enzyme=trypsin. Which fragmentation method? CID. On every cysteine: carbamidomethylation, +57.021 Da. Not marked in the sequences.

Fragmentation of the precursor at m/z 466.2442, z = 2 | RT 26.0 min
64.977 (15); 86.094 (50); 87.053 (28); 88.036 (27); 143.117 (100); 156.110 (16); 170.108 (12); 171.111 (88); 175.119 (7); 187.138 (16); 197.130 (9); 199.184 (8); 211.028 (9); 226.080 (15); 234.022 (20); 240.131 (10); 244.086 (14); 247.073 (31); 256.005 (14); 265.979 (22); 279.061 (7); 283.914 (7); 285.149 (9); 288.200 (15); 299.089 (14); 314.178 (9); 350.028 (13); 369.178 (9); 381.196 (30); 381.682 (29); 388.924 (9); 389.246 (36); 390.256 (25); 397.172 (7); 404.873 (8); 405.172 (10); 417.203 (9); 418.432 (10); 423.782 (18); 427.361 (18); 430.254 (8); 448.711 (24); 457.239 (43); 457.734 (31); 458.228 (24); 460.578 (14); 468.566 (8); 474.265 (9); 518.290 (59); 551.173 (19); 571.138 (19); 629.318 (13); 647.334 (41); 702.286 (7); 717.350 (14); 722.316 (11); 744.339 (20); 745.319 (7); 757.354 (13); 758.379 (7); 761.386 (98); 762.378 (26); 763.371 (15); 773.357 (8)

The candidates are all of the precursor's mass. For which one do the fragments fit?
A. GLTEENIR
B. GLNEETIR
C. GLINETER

B (GLNEETIR). How many b and y ions does each candidate match? 5 for A, 8 for B and 4 for C.

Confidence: high, 99%
Fragment matches:
- 86.09: imm L/I
- 143.12: a2
- 171.11: b2
- 175.12: y1
- 288.20: y2
- 381.20: y6^2+
- 389.25: y3
- 397.17: b4-NH3
- 457.24: prec-H2O^2+
- 457.73: prec-NH3^2+
- 518.29: y4
- 629.32: y5-H2O
- 647.33: y5
- 744.34: y6-NH3
- 761.39: y6